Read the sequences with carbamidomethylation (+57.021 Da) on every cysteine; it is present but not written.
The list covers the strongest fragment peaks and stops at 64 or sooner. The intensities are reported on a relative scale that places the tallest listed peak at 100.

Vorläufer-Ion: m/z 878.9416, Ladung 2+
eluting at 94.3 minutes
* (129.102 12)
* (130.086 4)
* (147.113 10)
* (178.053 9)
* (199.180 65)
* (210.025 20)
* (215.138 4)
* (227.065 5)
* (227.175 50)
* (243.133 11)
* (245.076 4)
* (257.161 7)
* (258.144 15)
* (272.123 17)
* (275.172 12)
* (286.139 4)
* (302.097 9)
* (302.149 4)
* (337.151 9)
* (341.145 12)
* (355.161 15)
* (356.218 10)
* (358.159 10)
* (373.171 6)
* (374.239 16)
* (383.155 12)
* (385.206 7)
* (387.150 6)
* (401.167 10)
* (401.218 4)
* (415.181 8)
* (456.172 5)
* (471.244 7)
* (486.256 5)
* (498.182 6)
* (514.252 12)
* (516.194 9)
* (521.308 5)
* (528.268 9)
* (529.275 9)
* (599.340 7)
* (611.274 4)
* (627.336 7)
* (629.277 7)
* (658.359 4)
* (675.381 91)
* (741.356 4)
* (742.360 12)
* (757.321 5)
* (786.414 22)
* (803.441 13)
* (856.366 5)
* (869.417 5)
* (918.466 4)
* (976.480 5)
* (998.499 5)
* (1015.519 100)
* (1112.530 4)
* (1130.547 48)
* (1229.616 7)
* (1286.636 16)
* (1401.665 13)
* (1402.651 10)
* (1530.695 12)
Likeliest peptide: ILEDGVDPDQPGFVQK
Match confidence: almost certain, 99%
Alternative assignments: -
Precursor mass error: +0.4 ppm; Bonds covered: 13 of 15; Precursor neutral mass: 1755.869 Da; Residues whose order the peaks leave open: P11-G12
Peak annotations:
y9: 1015.519
y6: 675.381
a2: 199.180
b2: 227.175
y10: 1130.547
y7-NH3: 786.414
internal DGV: 272.123
y12: 1286.636
y3: 374.239
y2-NH3: 258.144
y7: 803.441
y13: 1401.665
internal PDQ: 341.145
y14: 1530.695
y2: 275.172
b7: 742.360
y1-H2O: 129.102
internal LE: 243.133
b3: 356.218
internal LED: 358.159
y1: 147.113
internal EDGV: 401.167
internal PGFVQ: 529.275
internal EDG: 302.097
b5: 528.268
internal LEDG: 415.181
b6: 627.336
y11: 1229.616
a6: 599.340
b4: 471.244
y2-H2O: 257.161
internal DGVD: 387.150
internal DPDQ: 456.172
y4: 521.308
y9-NH3: 998.499
internal ED-H2O: 227.065
internal PGFV: 401.218
y8: 918.466
y1-NH3: 130.086
internal PGF: 302.149
y10-H2O: 1112.530
internal LE-CO: 215.138
internal ED: 245.076
y6-NH3: 658.359

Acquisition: The origin of the sample is Arabidopsis thaliana. Protease used: trypsin. Analysis was carried out on Q Exactive Plus.